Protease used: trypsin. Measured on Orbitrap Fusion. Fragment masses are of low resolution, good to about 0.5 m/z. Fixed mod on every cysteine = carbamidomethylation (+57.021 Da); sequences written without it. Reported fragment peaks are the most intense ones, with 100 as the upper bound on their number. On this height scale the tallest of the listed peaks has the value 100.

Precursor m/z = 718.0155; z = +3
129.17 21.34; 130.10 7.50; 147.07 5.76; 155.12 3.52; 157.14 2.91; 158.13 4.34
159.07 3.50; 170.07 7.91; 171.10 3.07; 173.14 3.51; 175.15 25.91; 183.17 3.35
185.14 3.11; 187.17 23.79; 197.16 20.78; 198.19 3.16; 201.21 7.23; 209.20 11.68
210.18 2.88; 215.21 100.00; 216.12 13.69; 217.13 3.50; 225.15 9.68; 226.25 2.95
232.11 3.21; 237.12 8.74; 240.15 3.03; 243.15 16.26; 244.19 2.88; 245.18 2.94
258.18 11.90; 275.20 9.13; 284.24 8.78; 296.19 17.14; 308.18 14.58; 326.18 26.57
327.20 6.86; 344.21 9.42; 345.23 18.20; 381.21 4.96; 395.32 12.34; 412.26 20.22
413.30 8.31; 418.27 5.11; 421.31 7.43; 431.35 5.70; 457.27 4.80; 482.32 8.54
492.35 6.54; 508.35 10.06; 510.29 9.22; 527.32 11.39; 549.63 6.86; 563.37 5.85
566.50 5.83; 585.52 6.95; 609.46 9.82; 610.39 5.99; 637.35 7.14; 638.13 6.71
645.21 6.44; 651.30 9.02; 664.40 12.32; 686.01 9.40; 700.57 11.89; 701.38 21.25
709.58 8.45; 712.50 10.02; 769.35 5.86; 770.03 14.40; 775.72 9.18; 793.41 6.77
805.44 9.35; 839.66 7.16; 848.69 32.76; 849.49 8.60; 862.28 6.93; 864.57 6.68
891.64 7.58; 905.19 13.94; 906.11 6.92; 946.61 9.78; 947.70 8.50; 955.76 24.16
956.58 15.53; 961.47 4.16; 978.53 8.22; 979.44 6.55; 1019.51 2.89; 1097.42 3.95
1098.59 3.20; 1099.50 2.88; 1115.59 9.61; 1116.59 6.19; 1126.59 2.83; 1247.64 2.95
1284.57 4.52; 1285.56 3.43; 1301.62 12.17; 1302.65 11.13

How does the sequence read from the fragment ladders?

The precursor is at m/z 718.0155, its charge is 3+, and its neutral mass is 2151.025 Da.

y series, reading in from the C-terminus, initial value water plus a proton (19.018):
y1 147.07: +128.05 = K/Q
y2 275.20: +128.13 = K/Q
y3 412.26: +137.06 = H
y4 527.32: +115.06 = D
y5 664.40: +137.08 = H
y6 793.41: +129.01 = E
y7 864.57: +71.16 = A
y8 978.53: +113.96 = N
y9 1115.59: +137.06 = H
y10 1301.62: +186.03 = W
Delta (MH+ - last y): 850.41 = a gap of unknown composition

In the b series, reading runs from the N-terminus and begins at a proton (1.007):
b2 243.15: +242.14 = a gap consistent with E + L/I, or K/Q + N
b3 344.21: +101.06 = T
b4 457.27: +113.06 = L/I

Across the two ladders, b 457.27 to the complement of y 1301.62: 394.15 = a gap of unknown composition

These singly charged ions give only part of the sequence: [242.14]TL[394.15]WHNAEHDH(K/Q)(K/Q). L stands for leucine or isoleucine, which have the same mass.

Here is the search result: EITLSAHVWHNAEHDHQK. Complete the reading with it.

EI weighs 242.127, for the gap of 242.14.
SAHV weighs 394.196, for the gap of 394.15.
Total: 2151.025 Da calculated, 2151.025 Da from the precursor.

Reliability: near certain, 99%
Fragment ions: y1-H2O at 129.17 | y1 at 147.07 | a2 at 215.21 | b2-H2O at 225.15 | b2 at 243.15 | y2-NH3 at 258.18 | y2 at 275.20 | b3-H2O at 326.18 | b3 at 344.21 | y3-NH3 at 395.32 | y3 at 412.26 | b4 at 457.27 | y4-NH3 or b9-H2O++ at 510.29 | y4 at 527.32 | y10++ at 651.30 | y5 at 664.40 | y12++ at 769.35 | y6 at 793.41 | y14++ at 848.69 | y7 at 864.57 | y15++ at 905.19 | y16-H2O++ at 946.61 | y16++ at 955.76 | y8-NH3 at 961.47 | y8 at 978.53 | y8 13C at 979.44 | b9-H2O at 1019.51 | y9 at 1115.59 | y9 13C at 1116.59 | y10-NH3 at 1284.57 | y10-NH3 13C at 1285.56 | y10 at 1301.62 | y10 13C at 1302.65